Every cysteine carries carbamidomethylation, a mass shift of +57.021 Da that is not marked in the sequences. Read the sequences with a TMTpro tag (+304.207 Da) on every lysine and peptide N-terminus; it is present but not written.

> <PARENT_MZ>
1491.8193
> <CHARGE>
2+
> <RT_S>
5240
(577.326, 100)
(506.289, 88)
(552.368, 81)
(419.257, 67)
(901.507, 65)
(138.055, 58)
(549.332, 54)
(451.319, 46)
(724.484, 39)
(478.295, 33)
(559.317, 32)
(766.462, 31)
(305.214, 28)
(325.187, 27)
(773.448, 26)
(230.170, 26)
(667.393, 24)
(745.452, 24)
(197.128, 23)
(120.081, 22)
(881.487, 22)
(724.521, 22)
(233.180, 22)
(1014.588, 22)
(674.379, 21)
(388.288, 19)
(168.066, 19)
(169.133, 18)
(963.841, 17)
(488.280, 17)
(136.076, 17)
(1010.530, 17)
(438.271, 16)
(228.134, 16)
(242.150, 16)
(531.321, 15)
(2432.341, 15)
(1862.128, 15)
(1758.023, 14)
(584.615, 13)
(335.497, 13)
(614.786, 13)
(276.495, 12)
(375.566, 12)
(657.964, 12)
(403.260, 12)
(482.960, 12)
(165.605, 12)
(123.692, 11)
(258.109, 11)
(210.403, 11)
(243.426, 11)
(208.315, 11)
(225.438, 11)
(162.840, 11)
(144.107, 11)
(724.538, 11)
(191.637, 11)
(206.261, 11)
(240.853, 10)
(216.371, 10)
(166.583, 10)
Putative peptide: NSAPVQILQEYVNLVEDVDTK
Match probability: 99%
Molecular formula: C120[13C]14H218N28[15N]4O43; Calculated mass: 2981.6207 Da; Mass error: +1.1 ppm; Explained intensity: 63%; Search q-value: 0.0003; Neutral mass: 2981.624 Da
Peak annotations:
y1	451.32
y2	552.37
y3	667.39
y4	766.46
y5	881.49
y6	1010.53
b1	419.26
b2	506.29
b3	577.33
b4	674.38
b5	773.45
b6	901.51
b7	1014.59
b2-H2O	488.28
b3-H2O	559.32
a2	478.30
a3	549.33
a5	745.45
internal-PV-CO	169.13
internal-PV	197.13
internal-VQ	228.13
internal-QI	242.15
internal-QE	258.11
internal-PVQ	325.19
internal-PVQI	438.27
imm Y	136.08
tag ion	305.21

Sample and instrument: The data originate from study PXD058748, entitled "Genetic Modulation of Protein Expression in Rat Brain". Species sampled: Rattus norvegicus. Protein digestion was performed with trypsin. Spectra were acquired by HCD fragmentation; the instrument was Orbitrap Fusion.